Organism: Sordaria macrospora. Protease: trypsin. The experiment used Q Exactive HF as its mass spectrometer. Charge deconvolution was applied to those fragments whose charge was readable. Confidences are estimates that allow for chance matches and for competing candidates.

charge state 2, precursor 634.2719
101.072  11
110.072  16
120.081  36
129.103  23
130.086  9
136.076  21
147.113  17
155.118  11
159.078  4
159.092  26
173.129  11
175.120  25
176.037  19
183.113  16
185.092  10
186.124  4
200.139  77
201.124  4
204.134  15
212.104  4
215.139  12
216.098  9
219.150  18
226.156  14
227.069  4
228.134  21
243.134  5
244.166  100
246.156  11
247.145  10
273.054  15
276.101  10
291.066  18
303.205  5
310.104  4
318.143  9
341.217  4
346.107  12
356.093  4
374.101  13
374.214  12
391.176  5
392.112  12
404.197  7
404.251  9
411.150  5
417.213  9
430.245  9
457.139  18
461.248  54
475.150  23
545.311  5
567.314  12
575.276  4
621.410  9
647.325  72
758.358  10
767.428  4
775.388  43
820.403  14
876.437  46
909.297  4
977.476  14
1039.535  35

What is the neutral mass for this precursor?
With 1.00728 as the proton mass, (m/z − 1.00728) × 2 = 1266.529 Da.

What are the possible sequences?
[Formyl]-M[Oxidation]DTTQWSQAR - 0.90

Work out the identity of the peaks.
647.325 y5+ | 461.248 y4+ | 876.437 y7+ | 775.388 y6+ | 159.092 immonium W | 175.120 y1+ | 475.150 b4-H2O+ | 176.037 b1+ | 291.066 b2+ | 273.054 b2-H2O+ | 977.476 y8+ | 374.101 b3-H2O+ | 374.214 y3+ | 392.112 b3+ | 101.072 immonium Q | 246.156 y2+ | 758.358 y6-NH3+ | 227.069 b2-CH4SO+

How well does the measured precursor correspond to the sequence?
m/z calculated: 634.2722. Resulting error: -0.5 ppm.

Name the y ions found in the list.
y1, y2, y3, y4, y5, y6, y7 and y8.

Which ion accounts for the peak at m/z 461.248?
The ion y4+ accounts for m/z 461.248: the last 4 residues (SQAR), charge 1+.